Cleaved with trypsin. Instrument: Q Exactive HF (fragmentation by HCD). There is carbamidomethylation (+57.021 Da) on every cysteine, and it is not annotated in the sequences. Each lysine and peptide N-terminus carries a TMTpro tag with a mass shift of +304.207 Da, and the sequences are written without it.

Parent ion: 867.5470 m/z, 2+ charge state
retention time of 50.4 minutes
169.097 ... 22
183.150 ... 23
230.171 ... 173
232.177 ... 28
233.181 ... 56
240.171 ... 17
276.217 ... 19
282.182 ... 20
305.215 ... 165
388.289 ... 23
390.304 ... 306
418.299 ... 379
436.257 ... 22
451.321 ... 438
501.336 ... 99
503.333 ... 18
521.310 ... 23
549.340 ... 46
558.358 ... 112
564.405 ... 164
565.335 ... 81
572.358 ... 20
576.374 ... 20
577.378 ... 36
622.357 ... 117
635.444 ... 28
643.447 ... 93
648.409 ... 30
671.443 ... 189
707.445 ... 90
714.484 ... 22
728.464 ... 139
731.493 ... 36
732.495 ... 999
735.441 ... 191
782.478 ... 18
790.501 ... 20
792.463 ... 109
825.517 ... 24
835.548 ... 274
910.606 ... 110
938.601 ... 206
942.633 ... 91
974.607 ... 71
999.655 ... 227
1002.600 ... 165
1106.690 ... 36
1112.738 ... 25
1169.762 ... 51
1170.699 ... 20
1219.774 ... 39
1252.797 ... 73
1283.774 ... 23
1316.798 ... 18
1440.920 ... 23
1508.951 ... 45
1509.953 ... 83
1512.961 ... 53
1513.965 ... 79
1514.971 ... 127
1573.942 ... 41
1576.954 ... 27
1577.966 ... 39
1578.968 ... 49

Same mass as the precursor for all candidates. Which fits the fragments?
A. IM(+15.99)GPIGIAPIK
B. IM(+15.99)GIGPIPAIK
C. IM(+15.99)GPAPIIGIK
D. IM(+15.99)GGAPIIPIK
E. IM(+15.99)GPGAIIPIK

B fits best. Matches (b and y ions) = 12 for A, 17 for B, 10 for C, 10 for D and 10 for E.

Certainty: 99%
Fragment assignments: 169.097 (int(PA)), 282.182 (int(IPA)), 305.215 (whole tag), 390.304 (a1), 418.299 (b1), 451.321 (y1), 501.336 (b2-CH4SO), 558.358 (b3-CH4SO), 564.405 (y2), 565.335 (b2), 622.357 (b3), 635.444 (y3), 671.443 (b4-CH4SO), 707.445 (a4), 714.484 (y4-H2O), 728.464 (b5-CH4SO), 732.495 (y4), 735.441 (b4), 792.463 (b5), 825.517 (b6-CH4SO), 835.548 (precursor-CH4SO²⁺), 938.601 (b7-CH4SO), 942.633 (y6), 974.607 (a7), 999.655 (y7), 1002.600 (b7), 1106.690 (b9-CH4SO), 1112.738 (y8), 1169.762 (y9), 1170.699 (b9), 1219.774 (b10-CH4SO), 1252.797 (y10-CH4SO), 1283.774 (b10), 1316.798 (y10)